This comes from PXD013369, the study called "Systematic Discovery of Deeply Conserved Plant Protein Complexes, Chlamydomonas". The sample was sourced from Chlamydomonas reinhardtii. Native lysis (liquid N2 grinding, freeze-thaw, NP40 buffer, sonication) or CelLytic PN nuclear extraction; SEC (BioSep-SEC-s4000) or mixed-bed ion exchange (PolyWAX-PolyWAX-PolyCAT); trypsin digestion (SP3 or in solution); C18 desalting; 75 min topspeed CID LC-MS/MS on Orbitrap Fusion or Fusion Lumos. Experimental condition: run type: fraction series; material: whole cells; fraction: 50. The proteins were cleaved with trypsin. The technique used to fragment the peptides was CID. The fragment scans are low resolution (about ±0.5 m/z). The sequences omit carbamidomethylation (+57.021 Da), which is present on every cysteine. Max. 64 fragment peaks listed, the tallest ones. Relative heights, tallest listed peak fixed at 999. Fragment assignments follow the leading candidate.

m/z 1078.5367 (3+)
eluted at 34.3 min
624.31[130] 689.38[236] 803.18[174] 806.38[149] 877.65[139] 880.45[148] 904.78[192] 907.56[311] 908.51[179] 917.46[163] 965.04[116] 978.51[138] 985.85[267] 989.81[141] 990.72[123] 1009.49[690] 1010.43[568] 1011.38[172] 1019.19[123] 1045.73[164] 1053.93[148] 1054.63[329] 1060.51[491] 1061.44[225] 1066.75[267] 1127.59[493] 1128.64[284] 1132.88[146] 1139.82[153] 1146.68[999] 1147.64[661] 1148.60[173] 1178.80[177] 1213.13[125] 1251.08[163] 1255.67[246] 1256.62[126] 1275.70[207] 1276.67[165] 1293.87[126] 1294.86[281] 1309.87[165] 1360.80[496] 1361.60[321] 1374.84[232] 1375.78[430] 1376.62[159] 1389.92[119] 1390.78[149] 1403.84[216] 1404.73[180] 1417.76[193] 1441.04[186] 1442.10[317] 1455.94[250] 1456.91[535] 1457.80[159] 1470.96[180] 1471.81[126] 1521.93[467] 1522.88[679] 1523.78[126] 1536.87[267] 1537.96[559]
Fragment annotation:
ion	m/z
y9	917.46
y11	1127.59
y13	1255.67
y25(2+)	1251.08
y27(2+)	1360.80
b14	1403.84
b21(2+)	1053.93
b26(2+)	1293.87
y23(2+) or b24-18(2+)	1178.80
y11 13C	1128.64
y13 13C	1256.62
b14 13C	1404.73
Interpretation: VSTLIGYGSPNKADSHDVHGAPLGPDETAATR
Estimated probability: 0.90
Could also be: none close
Mods: none
Formula: C138H217N41O49
Monoisotopic mass: 3232.5749 Da
Error: +4.1 ppm
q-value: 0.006
Source protein: transketolase (CHLRE_02g080200v5, A8IAN1)
Taxon: Chlamydomonas reinhardtii
Order not fixed by the main ion series: V1-I5, G6-Y7, G8-D14, S15-H19, G20-A21, P22-L23, G24-D26, E27-R32